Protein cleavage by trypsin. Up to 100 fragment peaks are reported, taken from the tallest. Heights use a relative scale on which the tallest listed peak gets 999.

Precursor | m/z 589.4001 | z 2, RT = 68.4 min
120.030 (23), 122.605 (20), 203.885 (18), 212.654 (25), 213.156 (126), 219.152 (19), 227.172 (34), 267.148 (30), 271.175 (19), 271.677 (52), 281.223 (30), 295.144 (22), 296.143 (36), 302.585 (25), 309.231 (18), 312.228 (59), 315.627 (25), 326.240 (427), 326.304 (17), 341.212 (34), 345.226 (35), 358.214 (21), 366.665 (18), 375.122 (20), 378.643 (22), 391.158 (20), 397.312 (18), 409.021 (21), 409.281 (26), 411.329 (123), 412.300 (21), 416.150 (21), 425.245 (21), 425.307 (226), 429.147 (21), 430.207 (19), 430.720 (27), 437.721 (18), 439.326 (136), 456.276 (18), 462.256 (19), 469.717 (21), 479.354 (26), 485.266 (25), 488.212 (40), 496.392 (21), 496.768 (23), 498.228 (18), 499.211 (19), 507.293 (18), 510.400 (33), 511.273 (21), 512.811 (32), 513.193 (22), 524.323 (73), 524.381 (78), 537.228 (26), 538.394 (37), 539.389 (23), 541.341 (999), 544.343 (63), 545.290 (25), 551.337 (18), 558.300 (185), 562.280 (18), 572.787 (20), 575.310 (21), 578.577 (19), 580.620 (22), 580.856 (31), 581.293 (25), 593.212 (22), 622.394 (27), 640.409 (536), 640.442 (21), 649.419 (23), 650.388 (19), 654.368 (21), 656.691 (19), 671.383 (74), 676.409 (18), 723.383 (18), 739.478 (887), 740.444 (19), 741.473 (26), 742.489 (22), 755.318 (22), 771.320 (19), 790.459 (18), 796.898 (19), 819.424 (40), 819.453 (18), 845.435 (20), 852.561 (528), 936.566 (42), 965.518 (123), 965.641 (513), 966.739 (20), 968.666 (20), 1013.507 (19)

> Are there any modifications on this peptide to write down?
The answer is no.

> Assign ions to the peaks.
* 213.16 = b2
* 227.17 = int LL
* 271.18 = y5++
* 312.23 = int LVV
* 326.24 = b3
* 345.23 = y3
* 409.28 = int LVVP
* 411.33 = a4
* 425.31 = int VLLV
* 439.33 = b4
* 510.40 = a5
* 538.39 = b5
* 541.34 = y5
* 640.41 = y6
* 739.48 = y7
* 852.56 = y8
* 965.64 = y9

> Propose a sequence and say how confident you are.
IVLLVVPVLGR (confidence 0.99)

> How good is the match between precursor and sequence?
Computed m/z 589.4052, giving -8.6 ppm error.